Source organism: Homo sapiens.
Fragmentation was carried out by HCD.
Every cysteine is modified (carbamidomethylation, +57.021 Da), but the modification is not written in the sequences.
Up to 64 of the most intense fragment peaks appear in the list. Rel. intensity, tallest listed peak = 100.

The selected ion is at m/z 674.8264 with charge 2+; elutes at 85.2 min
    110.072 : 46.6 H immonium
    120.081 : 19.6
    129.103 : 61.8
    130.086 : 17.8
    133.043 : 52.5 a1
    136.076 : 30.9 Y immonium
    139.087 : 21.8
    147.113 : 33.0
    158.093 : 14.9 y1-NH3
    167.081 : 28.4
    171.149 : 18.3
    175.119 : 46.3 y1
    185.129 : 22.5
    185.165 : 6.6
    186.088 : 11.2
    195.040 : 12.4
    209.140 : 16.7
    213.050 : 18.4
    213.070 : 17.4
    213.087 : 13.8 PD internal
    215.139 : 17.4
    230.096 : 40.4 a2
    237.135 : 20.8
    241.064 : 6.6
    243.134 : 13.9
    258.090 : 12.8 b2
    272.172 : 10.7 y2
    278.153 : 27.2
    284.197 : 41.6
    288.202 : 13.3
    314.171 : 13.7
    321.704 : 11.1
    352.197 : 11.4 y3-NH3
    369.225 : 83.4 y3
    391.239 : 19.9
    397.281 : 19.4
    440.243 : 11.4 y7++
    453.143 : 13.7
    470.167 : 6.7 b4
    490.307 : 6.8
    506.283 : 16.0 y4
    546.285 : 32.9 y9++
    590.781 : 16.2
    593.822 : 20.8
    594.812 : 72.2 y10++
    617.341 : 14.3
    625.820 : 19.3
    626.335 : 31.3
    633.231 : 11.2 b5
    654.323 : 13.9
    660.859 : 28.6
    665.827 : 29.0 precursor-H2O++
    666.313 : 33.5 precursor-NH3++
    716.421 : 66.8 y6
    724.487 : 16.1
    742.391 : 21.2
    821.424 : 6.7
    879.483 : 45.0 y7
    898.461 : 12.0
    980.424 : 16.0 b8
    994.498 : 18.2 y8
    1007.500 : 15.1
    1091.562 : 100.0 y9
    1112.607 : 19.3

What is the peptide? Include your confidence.
CPPDYPIHPPR
Probability: 99%